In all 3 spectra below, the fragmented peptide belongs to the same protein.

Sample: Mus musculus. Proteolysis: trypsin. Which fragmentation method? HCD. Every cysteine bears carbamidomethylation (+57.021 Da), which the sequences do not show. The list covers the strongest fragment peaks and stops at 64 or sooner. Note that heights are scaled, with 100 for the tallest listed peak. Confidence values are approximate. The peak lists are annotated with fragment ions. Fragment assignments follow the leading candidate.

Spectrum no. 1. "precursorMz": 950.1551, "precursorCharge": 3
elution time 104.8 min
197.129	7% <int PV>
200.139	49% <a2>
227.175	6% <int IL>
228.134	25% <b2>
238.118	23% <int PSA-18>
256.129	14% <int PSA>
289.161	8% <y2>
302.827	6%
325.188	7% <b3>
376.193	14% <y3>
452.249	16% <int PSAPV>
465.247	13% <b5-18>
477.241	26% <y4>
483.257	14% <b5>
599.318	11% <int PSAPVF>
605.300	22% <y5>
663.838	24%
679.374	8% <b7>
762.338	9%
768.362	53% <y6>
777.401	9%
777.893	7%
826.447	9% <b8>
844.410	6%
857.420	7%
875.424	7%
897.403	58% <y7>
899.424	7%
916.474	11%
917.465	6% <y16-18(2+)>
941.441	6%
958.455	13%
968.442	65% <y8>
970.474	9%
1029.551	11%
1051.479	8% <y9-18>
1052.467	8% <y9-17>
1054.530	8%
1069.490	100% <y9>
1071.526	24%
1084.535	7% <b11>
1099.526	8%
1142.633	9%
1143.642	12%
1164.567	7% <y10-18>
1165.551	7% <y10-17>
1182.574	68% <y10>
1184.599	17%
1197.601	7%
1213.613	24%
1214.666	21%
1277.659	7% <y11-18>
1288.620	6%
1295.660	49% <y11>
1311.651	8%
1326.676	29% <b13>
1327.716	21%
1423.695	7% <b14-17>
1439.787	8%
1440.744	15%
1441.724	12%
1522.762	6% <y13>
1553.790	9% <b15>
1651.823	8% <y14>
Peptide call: NLPSAPVFGNSIENILLTAEYQTSNR
Confidence: 99%
Alternative assignments: none in contention

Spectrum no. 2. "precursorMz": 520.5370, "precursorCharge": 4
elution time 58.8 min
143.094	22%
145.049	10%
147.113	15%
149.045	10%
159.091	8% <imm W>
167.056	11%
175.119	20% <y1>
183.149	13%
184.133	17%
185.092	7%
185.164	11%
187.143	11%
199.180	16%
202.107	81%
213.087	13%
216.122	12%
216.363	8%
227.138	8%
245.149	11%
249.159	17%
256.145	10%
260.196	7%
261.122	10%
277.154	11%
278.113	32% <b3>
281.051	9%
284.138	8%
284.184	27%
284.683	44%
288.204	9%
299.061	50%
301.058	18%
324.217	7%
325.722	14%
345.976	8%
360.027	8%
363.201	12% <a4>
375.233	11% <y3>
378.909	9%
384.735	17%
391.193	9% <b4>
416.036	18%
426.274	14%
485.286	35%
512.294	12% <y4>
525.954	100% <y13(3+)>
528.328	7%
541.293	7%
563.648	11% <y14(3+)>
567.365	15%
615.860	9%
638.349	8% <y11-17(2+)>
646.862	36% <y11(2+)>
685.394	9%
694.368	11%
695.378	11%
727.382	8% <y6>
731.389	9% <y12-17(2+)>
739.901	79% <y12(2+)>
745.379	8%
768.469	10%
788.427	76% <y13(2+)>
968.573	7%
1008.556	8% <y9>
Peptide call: GGYILPWQRPALNTHLSR
Confidence: 99%
Alternative assignments: none in contention

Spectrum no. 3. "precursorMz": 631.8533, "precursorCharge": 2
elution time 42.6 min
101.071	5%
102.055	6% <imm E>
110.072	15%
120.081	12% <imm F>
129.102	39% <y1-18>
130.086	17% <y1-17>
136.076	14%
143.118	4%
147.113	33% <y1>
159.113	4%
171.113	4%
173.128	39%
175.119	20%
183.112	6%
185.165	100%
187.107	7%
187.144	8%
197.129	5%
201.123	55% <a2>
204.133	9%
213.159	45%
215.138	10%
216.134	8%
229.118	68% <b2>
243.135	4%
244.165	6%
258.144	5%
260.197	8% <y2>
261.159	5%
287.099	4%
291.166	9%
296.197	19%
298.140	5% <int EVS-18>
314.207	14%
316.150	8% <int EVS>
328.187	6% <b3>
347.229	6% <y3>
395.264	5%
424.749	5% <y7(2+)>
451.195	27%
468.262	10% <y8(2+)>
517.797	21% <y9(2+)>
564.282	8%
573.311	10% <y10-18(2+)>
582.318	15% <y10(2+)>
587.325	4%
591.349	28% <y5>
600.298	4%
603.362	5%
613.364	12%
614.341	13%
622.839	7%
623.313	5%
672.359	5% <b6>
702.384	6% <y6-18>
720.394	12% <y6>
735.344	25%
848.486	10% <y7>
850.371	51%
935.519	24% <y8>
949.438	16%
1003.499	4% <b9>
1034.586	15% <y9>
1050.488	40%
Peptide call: VEVSKEPFSIK
Confidence: 99%
Alternative assignments: none in contention

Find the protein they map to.
Sucrase-isomaltase, intestinal (Mgam, A0A571BF69).